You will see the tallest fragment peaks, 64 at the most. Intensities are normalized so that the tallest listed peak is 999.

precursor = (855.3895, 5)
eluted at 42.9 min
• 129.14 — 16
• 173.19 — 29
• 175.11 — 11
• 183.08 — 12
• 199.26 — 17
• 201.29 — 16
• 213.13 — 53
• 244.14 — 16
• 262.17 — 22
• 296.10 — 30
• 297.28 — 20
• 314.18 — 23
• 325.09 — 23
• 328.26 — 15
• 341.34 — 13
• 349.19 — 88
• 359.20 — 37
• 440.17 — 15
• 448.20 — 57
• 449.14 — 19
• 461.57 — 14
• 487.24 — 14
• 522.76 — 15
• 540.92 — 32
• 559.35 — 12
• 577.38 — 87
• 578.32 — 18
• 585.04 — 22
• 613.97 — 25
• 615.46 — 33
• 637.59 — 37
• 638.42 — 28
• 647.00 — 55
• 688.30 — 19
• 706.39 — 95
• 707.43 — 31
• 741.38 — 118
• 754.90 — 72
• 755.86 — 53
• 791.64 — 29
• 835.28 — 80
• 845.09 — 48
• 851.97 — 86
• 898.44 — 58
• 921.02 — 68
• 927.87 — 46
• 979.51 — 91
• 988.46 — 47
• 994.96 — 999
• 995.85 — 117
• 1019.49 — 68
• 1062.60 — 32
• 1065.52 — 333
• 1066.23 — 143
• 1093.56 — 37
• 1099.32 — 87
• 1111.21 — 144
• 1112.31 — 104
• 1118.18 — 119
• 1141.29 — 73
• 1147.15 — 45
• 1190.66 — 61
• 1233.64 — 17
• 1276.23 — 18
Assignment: SLHRPFDDREAQELGSPEDRLQDSSDPDTGSEEEVSSR [90%]
Mods: none
Formula: C173H270N54O73
Calculated mass: 4271.9075 Da
Explained intensity: 32%
Bond coverage: 10 of 37
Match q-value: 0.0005
Organism: Mus musculus
Annotation: 262.17 is y2; 349.19 is y3; 448.20 is y4; 577.38 is y5; 706.39 is y6; 835.28 is y7; 979.51 is y9; 540.92 is y10^2+; 647.00 is y12^2+; 1065.52 is b28^3+; 1099.32 is b29^3+; 1118.18 is b30^3+; 1062.60 is y10-18; 173.19 is a2; 851.97 is precursor-18^5+; 449.14 is y4 isotope; 578.32 is y5 isotope; 707.43 is y6 isotope

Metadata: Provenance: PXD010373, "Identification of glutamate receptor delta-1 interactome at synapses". This sample is of Mus musculus origin. Protein digestion was performed with trypsin. Spectra were recorded on Orbitrap Fusion Lumos using HCD fragmentation. The fragment scans are low resolution (about ±0.5 m/z).